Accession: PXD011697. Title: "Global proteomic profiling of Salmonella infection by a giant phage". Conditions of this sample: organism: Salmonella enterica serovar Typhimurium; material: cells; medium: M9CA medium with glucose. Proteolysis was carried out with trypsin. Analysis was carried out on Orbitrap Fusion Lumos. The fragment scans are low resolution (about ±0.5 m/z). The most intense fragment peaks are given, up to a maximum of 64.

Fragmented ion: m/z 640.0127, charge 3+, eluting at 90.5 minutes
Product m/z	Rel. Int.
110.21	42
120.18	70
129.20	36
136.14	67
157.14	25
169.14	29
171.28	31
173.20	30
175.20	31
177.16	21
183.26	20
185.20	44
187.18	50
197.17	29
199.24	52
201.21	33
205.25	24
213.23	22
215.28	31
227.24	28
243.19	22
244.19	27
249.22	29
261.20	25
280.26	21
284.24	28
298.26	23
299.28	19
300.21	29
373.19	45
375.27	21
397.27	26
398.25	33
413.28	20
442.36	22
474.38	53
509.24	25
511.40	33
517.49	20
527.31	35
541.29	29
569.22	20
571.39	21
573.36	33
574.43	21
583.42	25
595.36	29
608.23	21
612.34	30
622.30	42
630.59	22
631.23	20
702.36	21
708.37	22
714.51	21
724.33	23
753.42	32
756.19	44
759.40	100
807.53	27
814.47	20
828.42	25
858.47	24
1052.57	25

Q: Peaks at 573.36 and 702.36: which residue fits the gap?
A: They sit 129.00 apart, and that matches glutamate (E) (residue mass 129.04).

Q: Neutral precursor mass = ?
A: 1917.016 Da, from (m/z − 1.00728) × 3.

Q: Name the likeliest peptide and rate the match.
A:
  GFIGVDGISLTVGEVTPTR [confident, 99%]

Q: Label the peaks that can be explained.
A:
- 120.18: Imm-F
- 157.14: y1-H2O
- 175.20: y1
- 177.16: a2
- 187.18: y3²⁺ or b2-H2O
- 205.25: b2
- 300.21: b3-H2O
- 373.19: y3
- 375.27: b4
- 474.38: y4 or b5
- 573.36: y5
- 702.36: y6
- 759.40: y7 or b8
- 828.42: b9-H2O
- 858.47: y8

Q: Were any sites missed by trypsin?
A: There are none.